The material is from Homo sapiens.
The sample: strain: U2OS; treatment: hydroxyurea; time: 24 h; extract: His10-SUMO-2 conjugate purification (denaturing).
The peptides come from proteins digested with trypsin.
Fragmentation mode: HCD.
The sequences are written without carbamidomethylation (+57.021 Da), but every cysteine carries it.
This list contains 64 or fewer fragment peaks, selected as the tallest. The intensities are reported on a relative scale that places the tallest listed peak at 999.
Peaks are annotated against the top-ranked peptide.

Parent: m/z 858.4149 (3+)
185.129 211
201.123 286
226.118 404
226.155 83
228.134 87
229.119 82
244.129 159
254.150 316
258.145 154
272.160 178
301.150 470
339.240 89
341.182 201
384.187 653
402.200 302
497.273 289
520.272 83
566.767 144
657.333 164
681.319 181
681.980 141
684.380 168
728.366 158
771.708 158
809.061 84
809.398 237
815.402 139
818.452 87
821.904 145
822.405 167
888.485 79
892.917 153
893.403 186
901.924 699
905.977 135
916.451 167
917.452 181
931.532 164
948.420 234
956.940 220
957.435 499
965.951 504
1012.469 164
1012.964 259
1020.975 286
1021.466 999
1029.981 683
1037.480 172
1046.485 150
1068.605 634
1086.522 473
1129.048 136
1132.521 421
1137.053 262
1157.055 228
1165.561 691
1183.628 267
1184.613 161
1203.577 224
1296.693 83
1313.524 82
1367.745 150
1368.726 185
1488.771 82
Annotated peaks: y(6) at 818.452, y(7) +L at 931.532, y(8) +H at 1068.605, y(9) +D at 1183.628, y(10) +I at 1296.693, y(11) +A at 1367.745, y(11)++ at 684.380, y(13)++ +CD at 821.904, y(14)++ +C at 901.924, y(15)++ +Q at 965.951, y(16)++ +Q at 1029.981, y(17)++ +I at 1086.522, y(18)++ +T at 1137.053, y(19)++ +G at 1165.561, b(2) +[Carbamyl]-SL at 244.129, b(3) +G at 301.150, b(4) +T at 402.200, y(2)-H2O at 258.145, y(14)-H2O++ at 892.917, y(14)-NH3++ at 893.403, y(15)-H2O++ at 956.940, y(15)-NH3++ at 957.435, y(16)-H2O++ at 1020.975, y(16)-NH3++ at 1021.466, y(19)-NH3++ at 1157.055, b(2)-H2O at 226.118, b(4)-H2O at 384.187, b(5)-H2O at 497.273, internal AI at 185.129, internal ID-CO at 201.123, internal ID at 229.119, internal LGT-H2O at 254.150, internal LGT at 272.160, y(13)++ 13C at 822.405
Best match: [Carbamyl]-SLGTIQQCCDAIDHLCRIIEK (99%)
Elemental formula: C105H177N33O36S3 | Theoretical neutral mass: 2572.2196 Da | Mass error: +1.3 ppm | Bond coverage: 13 of 20